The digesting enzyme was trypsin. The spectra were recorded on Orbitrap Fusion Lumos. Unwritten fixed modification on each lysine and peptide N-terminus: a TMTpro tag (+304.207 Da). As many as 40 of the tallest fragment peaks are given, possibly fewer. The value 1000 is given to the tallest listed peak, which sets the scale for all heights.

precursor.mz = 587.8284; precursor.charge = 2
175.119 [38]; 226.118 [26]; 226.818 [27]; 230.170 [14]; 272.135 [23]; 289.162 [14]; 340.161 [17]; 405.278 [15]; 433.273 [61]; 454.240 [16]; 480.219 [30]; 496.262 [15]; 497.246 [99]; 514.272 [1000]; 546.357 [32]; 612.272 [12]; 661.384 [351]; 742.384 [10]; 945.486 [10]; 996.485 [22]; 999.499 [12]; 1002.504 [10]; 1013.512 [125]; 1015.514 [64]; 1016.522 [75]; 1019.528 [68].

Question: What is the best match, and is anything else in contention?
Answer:
* QLDPQNR 99%

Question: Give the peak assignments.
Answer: 175.119 = y1; 226.118 = PQ internal; 272.135 = y2-NH3; 289.162 = y2; 340.161 = PQN internal; 405.278 = a1; 433.273 = b1; 496.262 = y4-H2O; 497.246 = y4-NH3; 514.272 = y4; 546.357 = b2; 612.272 = y5-NH3; 661.384 = b3; 742.384 = y6

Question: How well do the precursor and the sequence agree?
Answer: Compared with the calculated m/z (587.8286), the error amounts to -0.4 ppm.

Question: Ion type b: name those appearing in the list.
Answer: b1, b2 and b3.